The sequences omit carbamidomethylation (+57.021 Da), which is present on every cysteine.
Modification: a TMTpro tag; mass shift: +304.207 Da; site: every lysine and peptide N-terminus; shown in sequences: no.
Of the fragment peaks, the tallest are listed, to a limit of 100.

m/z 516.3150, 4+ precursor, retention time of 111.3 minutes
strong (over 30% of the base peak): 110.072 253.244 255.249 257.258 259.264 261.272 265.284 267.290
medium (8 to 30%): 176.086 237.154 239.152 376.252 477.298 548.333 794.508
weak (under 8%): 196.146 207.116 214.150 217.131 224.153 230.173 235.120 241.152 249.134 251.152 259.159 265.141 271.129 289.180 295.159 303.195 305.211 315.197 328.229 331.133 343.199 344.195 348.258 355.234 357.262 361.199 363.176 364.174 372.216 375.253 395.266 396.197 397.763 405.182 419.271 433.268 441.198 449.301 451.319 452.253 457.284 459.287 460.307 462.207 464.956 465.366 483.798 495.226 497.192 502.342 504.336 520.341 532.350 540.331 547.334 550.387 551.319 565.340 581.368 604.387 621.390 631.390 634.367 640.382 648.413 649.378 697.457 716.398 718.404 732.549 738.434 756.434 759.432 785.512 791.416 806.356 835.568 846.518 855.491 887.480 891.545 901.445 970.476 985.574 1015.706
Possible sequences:
1. ATATQLLQHPFVK 99%
Modifications: only the fixed ones
Chemical formula: C83[13C]14H158N20[15N]4O24
Calculated mass: 2061.2232 Da
Error: +3.7 ppm
Species: Cricetulus griseus
Measured neutral mass: 2061.231 Da
Stretches of unproven order: Q5-H9
Ions assigned: 451.319 y1 | 550.387 y2 | 697.457 y3 | 794.508 y4 | 397.763 y4²⁺ | 376.252 b1 | 477.298 b2 | 548.333 b3 | 649.378 b4 | 459.287 b2-H2O | 759.432 b5-H2O | 348.258 a1 | 449.301 a2 | 520.341 a3 | 621.390 a4 | 110.072 H immonium | 305.211 whole tag

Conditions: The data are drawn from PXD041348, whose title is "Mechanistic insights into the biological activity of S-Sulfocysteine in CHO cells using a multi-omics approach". Derived from Cricetulus griseus. The sample: run type: fraction series; strain: CHO-K1 GS; material: cells; extract: tryptic peptides, high pH reversed-phase fraction; fraction: fraction 4. Digestion of the proteins employed trypsin. Data were collected on timsTOF Pro.